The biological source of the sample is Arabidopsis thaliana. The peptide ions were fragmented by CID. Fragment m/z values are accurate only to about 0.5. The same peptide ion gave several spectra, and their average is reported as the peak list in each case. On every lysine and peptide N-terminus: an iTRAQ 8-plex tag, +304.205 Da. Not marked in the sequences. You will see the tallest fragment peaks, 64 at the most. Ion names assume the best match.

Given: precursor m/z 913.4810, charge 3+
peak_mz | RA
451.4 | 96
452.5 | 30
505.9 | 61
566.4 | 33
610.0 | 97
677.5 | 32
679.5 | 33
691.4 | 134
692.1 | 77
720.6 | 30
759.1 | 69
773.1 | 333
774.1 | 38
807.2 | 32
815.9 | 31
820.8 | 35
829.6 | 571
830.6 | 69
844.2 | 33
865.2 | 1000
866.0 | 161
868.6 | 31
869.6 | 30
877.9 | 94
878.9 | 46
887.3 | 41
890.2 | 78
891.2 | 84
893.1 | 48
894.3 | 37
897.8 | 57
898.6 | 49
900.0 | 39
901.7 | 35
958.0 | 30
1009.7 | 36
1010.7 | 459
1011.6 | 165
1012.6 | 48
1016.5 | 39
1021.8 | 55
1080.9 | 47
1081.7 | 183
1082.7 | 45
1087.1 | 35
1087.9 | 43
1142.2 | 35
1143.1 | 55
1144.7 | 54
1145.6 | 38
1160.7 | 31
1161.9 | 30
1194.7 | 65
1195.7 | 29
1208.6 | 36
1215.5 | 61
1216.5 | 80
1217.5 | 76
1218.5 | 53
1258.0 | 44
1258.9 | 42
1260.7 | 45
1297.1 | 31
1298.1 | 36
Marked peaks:
y(1) +K: 451.4
y(2) +D: 566.4
y(6): 1010.7
y(7) +A: 1081.7
y(8) +I: 1194.7
b(8)²⁺: 610.0
b(10)²⁺ +YY: 773.1
b(11)²⁺ +I: 829.6
b(12)²⁺ +A: 865.2
b(16)²⁺: 1087.1
b(17)²⁺ +D: 1144.7
b(9)²⁺ or y(15)³⁺: 691.4
y(1) isotope: 452.5
y(6) isotope: 1011.6
y(7) isotope: 1082.7
y(8) isotope: 1195.7
Potential peptides:
1. SFEHLQGDYYIAPSFLDK, probability 0.90
Mods: only the fixed ones | Monoisotopic mass: 2737.4213 Da | Bond coverage: 6 of 17